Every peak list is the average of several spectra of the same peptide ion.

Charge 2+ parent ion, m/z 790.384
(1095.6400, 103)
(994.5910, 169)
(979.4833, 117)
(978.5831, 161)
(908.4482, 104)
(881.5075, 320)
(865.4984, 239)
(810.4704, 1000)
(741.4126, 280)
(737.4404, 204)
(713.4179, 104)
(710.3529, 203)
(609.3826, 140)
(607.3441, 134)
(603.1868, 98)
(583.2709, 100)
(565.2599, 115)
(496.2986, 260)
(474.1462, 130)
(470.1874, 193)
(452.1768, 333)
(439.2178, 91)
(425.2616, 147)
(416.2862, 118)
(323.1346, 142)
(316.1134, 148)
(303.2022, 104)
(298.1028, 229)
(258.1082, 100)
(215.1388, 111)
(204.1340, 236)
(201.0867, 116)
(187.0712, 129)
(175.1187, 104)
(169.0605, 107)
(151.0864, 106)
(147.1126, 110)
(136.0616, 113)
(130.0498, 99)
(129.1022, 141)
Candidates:
- EGEATLAPS[Phospho]LDLVGK | 0.99
Modifications: phosphorylation on S9; Elemental formula: C65H111N16O27P; Matched intensity: 55%; Bonds covered: 8 of 14; Organism: Escherichia coli
Peaks accounted for: y1 = 147.1126, y2 = 204.1340, y3 = 303.2022, y4 = 416.2862, y8 = 908.4482, y9 = 979.4833, b2 = 187.0712, b3 = 316.1134, y1-H2O = 129.1022, y7-H3PO4 = 713.4179, y8-H3PO4 = 810.4704, y9-H3PO4 = 881.5075, y10-H3PO4 = 994.5910, y11-H3PO4 = 1095.6400, b2-H2O = 169.0605, b3-H2O = 298.1028, b5-H2O = 470.1874, b6-H2O = 583.2709, internal-EA = 201.0867, internal-TL = 215.1388, internal-GEA = 258.1082

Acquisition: The sample originates from Escherichia coli. Fragmentation | HCD.